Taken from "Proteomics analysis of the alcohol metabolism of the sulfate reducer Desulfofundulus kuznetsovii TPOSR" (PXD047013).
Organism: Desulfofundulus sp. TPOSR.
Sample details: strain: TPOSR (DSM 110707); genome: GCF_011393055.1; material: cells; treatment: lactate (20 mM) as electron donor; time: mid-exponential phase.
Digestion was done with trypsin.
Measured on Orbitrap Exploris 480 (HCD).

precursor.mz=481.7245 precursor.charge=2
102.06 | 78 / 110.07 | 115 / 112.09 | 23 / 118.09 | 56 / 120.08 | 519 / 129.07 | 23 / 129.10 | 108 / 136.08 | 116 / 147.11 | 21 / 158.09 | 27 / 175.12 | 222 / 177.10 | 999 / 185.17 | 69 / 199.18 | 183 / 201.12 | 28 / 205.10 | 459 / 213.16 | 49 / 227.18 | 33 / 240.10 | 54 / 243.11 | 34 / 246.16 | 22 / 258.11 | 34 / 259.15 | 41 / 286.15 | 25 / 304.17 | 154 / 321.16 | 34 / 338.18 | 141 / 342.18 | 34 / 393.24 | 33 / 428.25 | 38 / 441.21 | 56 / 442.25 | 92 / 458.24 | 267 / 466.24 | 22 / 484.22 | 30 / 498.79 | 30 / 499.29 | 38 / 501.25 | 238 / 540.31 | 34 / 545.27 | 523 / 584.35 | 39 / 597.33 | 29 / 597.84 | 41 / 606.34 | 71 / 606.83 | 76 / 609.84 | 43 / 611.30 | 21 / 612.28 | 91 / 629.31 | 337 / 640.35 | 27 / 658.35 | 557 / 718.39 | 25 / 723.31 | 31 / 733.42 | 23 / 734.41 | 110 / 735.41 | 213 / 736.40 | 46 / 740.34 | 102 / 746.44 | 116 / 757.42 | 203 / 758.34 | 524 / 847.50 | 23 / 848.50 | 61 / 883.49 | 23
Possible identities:
#1 GFEQYYR [firm]
Elemental formula: C45H59N11O13
Bonds covered: 5 of 6
Observed mass: 961.434 Da
Matched peaks: a2 177.10, y5 758.34, imm F 120.08, b2 205.10, y4 629.31, y3 501.25, y1 175.12, y2 338.18, imm Y 136.08, y5-H2O 740.34, y4-NH3 612.28, imm E 102.06, internal-EQ-H2O 240.10, internal-EQ 258.11, y2-NH3 321.16, y3-NH3 484.22, y1-NH3 158.09, imm R-NH3 112.09, y4-H2O 611.30
Likely also present: GFVLSPGER [z=2] - b3 304.17, y4 458.24, y5 545.27, b7 658.35, y7 757.42